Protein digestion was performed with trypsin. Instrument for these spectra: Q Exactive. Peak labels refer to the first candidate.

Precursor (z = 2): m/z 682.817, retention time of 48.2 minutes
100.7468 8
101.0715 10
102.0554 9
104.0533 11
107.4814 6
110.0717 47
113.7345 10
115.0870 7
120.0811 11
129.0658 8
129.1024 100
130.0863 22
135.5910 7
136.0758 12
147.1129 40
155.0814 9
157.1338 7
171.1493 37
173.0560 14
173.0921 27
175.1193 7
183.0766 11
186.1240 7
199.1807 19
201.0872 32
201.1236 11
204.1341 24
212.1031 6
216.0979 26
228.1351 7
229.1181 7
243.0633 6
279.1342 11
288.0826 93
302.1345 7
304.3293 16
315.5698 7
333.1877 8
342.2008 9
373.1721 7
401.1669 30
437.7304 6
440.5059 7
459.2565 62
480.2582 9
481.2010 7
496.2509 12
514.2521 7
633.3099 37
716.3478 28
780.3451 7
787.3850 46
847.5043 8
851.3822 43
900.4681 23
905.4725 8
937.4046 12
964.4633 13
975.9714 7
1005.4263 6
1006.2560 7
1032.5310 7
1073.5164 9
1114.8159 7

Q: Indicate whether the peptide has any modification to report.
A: Yes, as follows: oxidation on M7.

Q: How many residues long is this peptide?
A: The peptide is 12 residues long.

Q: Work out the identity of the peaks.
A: 175.1193 is y1 +R | 333.1877 is y3 +TG | 496.2509 is y4 +Y | 633.3099 is y5 +H | 780.3451 is y6 +M(ox) | 851.3822 is y7 +A | 964.4633 is y8 +L | 173.0560 is b2 +DG | 288.0826 is b3 +D | 401.1669 is b4 +L | 514.2521 is b5 +L | 716.3478 is y6-CH4SO | 787.3850 is y7-CH4SO | 900.4681 is y8-CH4SO | 373.1721 is a4 | 342.2008 is DLL internal | 104.0533 is immonium M | 110.0717 is immonium H | 136.0758 is immonium Y

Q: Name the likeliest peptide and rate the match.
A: DGDLLAM(ox)HYTGR (high)

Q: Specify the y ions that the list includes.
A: y1, y3, y4, y5, y6, y7 and y8.

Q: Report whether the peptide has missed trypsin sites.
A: Zero missed sites.

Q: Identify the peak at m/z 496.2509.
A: The peak at m/z 496.2509 comes from y4, that is, the last 4 residues (YTGR), charge 1+.